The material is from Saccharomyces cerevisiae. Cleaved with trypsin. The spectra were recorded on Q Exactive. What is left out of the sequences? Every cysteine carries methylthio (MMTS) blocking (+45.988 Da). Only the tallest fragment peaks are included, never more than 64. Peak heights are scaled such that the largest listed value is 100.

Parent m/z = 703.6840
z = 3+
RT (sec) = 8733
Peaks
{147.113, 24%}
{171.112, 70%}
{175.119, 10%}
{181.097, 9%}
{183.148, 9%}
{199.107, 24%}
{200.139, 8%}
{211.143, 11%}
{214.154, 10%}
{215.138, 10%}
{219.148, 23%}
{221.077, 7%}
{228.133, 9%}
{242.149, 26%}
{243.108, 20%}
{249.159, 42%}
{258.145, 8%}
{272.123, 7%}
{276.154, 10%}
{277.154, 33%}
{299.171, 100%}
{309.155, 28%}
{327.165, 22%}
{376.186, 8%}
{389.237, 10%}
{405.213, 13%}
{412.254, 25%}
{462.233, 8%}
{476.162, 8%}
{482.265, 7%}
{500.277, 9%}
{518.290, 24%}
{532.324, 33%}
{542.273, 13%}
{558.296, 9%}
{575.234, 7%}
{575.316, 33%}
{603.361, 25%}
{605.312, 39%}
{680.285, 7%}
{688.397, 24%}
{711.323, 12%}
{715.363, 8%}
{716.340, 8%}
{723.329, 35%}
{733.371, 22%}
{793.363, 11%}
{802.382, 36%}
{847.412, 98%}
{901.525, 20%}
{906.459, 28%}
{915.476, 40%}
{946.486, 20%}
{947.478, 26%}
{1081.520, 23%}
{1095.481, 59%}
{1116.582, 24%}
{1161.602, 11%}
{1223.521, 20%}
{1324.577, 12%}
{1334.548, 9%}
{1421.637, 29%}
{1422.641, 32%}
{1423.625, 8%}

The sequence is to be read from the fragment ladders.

The precursor m/z of 703.6840 at charge 3+ translates to a neutral mass of 2108.030 Da.

From the C-terminus, the y series, with water plus one proton (19.018) as its origin:
y1 147.113: +128.095 = K
y2 276.154: +129.041 = E
y3 389.237: +113.083 = L/I
y5 605.312: +216.075 = a gap that may be D + T, or E + S (this step gives no order)
y6 733.371: +128.059 = Q
y7 847.412: +114.041 = N
y8 946.486: +99.074 = V
y9 1095.481: +148.995 = C(+45.99)
y10 1223.521: +128.040 = Q
y11 1324.577: +101.056 = T
y12 1421.637: +97.060 = P
From the final y ion to the full peptide (MH+): 687.40 = unidentified residues

b series, read from the N-terminus, beginning at a proton (1.007):
b2 171.112: +170.105 = a gap that may be A + V, or G + L/I (this step gives no order)
b3 299.171: +128.059 = Q
b4 412.254: +113.083 = L/I
b5 575.316: +163.062 = Y
b6 688.397: +113.081 = L/I

Putting the steps together: [170.105]QLYLPTQCVNQ[216.075]LEK. This is not a full sequence. I and L are not distinguished.

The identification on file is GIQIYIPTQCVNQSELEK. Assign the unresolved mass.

GI accounts for the 170.105 gap (calc. 170.106).
SE accounts for the 216.075 gap (calc. 216.075).
Peptide mass: 2108.028 Da (calculated).

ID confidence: 99%
Fragment assignments: y1 = 147.113 | y2 = 276.154 | y3 = 389.237 | y5 = 605.312 | y6 = 733.371 | y7 = 847.412 | y8 = 946.486 | y9 = 1095.481 | y10 = 1223.521 | y11 = 1324.577 | y12 = 1421.637 | y12++ = 711.323 | b2 = 171.112 | b3 = 299.171 | b4 = 412.254 | b5 = 575.316 | b6 = 688.397 | y2-H2O = 258.145 | y4-H2O = 500.277 | y6-H2O = 715.363 | y6-NH3 = 716.340 | b5-NH3 = 558.296 | internal-PT-H2O = 181.097 | internal-IP-CO = 183.148 | internal-PT = 199.107 | internal-IP = 211.143 | internal-IQ-CO = 214.154 | internal-IQ = 242.149 | internal-NQ = 243.108 | internal-IY-CO = 249.159 | internal-IY = 277.154 | internal-PTQ-H2O = 309.155 | internal-PTQ = 327.165 | internal-QIY = 405.213 | internal-PTQC = 476.162 | y12 isotope = 1422.641